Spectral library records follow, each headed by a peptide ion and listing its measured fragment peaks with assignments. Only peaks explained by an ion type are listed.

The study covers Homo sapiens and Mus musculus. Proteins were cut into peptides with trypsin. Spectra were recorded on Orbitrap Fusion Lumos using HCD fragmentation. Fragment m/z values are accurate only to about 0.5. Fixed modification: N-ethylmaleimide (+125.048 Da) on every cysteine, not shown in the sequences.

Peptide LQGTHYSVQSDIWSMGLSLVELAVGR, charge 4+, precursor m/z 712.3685
<pre>
644.44: 100.0 = y6+
743.38: 66.4 = y7+
402.28: 39.4 = y4+
645.36: 37.0 = y6+ 13C
515.35: 36.1 = y5+
331.15: 34.5 = y3+
744.47: 32.7 = y7+ 13C
159.17: 31.4 = imm. W
793.18: 31.2 = b14-H2O++
943.57: 28.7 = y9+
856.54: 27.2 = y8+
1329.67: 25.6 = b12+
700.40: 22.1 = b6+
1216.57: 21.8 = b11+
1330.62: 20.3 = b12+ 13C
944.59: 19.9 = y9+ 13C
507.90: 18.6 = b9++
232.11: 12.9 = y2+
1056.65: 12.6 = y10+
175.23: 12.4 = y1+
627.40: 11.2 = y6-NH3+
</pre>
Posterior probability: 0.99